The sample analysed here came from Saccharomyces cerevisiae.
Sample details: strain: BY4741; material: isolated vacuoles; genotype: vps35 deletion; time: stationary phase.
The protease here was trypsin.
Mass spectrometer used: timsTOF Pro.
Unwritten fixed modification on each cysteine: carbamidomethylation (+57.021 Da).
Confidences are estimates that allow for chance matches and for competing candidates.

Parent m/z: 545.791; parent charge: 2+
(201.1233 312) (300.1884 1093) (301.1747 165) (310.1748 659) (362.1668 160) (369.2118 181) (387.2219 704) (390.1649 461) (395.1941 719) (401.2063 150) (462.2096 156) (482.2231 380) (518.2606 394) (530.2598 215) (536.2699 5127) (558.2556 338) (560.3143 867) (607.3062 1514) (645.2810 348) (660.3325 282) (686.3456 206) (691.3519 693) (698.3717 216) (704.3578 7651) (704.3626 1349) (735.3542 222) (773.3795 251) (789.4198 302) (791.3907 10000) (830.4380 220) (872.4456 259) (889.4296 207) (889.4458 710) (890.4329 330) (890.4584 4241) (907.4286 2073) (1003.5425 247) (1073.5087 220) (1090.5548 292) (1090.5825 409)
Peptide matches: {"SLVSPAPEYK": 0.99}
Matched intensity: 63%
Cleavages seen: 7 of 9
Measured neutral mass: 1089.567 Da
Order not fixed by the main ion series: P7-E8, Y9-K10
Marked peaks:
(201.1233 312)(b2) (300.1884 1093)(b3) (301.1747 165)(unknown) (310.1748 659)(y2) (362.1668 160)(unknown) (369.2118 181)(b4-H2O) (387.2219 704)(b4) (390.1649 461)(int(PEY)) (395.1941 719)(int(PAPE)) (401.2063 150)(unknown) (462.2096 156)(unknown) (482.2231 380)(unknown) (518.2606 394)(y4-H2O) (530.2598 215)(unknown) (536.2699 5127)(y4) (558.2556 338)(int(PAPEY)) (560.3143 867)(unknown) (607.3062 1514)(y5) (645.2810 348)(unknown) (660.3325 282)(unknown) (686.3456 206)(y6-H2O) (691.3519 693)(unknown) (698.3717 216)(unknown) (704.3578 7651)(unknown) (704.3626 1349)(y6) (735.3542 222)(unknown) (773.3795 251)(y7-H2O) (789.4198 302)(unknown) (791.3907 10000)(y7) (830.4380 220)(unknown) (872.4456 259)(y8-H2O) (889.4296 207)(unknown) (889.4458 710)(unknown) (890.4329 330)(unknown) (890.4584 4241)(y8) (907.4286 2073)(unknown) (1003.5425 247)(y9) (1073.5087 220)(unknown) (1090.5548 292)(unknown) (1090.5825 409)(unknown)